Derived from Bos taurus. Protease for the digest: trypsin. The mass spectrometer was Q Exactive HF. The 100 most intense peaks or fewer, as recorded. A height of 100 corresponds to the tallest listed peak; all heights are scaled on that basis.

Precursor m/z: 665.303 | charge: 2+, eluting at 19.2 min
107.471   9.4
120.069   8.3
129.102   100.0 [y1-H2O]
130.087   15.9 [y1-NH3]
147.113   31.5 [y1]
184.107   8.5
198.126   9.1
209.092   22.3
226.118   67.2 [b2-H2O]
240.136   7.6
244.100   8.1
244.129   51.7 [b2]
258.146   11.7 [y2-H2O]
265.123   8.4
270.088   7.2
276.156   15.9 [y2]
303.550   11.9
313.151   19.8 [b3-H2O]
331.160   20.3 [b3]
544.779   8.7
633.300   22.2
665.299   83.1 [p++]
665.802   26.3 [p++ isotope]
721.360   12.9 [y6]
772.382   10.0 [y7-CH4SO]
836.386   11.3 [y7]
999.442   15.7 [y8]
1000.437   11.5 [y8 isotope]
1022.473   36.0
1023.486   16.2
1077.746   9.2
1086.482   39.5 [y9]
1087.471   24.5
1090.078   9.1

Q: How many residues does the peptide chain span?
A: Residues: 11.

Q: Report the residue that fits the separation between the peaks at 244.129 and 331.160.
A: A difference of 87.031 is observed; it matches serine (S), residue mass 87.032.

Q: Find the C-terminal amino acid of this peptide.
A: Lysine [K].

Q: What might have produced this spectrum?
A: DKSYDNM(ox)ALEK (0.99)

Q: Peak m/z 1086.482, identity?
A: m/z: 1086.482 | Ion: y9 | Description: the last 9 residues (SYDNMALEK), charge 1+

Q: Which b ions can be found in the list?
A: b2 and b3.

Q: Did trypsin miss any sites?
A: 1 altogether: after K2.